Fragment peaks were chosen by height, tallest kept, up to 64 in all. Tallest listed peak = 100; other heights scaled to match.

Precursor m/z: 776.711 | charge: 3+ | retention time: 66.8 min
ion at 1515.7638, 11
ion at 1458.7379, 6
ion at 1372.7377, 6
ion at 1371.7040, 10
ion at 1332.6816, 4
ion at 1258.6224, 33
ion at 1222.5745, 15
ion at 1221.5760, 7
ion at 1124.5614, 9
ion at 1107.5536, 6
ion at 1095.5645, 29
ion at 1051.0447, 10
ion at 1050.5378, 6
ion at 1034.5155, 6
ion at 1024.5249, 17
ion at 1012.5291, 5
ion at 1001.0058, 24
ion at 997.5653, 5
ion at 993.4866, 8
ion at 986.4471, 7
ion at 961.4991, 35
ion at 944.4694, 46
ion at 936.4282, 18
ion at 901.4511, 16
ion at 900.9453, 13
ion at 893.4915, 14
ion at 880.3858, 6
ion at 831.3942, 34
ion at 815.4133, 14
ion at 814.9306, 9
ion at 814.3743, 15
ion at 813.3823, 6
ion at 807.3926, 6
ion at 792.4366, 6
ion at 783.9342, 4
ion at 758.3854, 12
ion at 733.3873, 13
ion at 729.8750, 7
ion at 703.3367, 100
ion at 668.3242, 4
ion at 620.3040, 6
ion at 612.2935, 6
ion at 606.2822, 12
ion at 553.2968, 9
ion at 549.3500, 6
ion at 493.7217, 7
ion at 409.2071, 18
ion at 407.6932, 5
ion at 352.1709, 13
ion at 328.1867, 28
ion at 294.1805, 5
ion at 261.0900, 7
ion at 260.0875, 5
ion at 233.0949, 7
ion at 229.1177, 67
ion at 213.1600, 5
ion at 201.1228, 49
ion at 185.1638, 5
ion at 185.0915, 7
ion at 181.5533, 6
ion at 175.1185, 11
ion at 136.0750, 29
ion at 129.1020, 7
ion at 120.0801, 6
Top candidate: EMPPVDPNILDYIQPSTQDR
Certainty: almost certain, 99%
Alternative assignments: none
PTMs: none | Molecular formula: C101H158N26O35S | Calculated monoisotopic mass: 2327.1104 Da | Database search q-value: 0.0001 | Measured neutral mass: 2327.111 Da
Ions assigned: 136.0750 Y immonium | 175.1185 y1 | 233.0949 a2 | 261.0900 b2 | 294.1805 internal PPV | 352.1709 y6 2+ | 407.6932 y7-NH3 2+ | 409.2071 internal PPVD | 553.2968 internal PNILD | 606.2822 y5 | 620.3040 internal PPVDPN | 668.3242 y11 2+ | 703.3367 y6 | 813.3823 y7-H2O | 814.3743 y7-NH3 | 831.3942 y7 | 880.3858 b8 | 944.4694 y8 | 1034.5155 y18 2+ | 1107.5536 y9 | 1221.5760 b11 | 1222.5745 y10

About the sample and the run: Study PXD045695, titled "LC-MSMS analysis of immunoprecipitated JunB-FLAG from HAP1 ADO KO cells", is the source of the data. The sample material stems from Homo sapiens. Sample conditions: strain: HAP1; material: cells; genotype: ADO knockout, transfected with JUNB-FLAG plasmid; health: chronic myelogenous leukemia derived cell line; treatment: non-targeting control siRNA; dose: 25 nM siRNA; medium: IMDM; extract: JUNB-FLAG immunoprecipitation (Flag-Trap), Arg-C digest. How were the spectra acquired? On Orbitrap Eclipse, using HCD.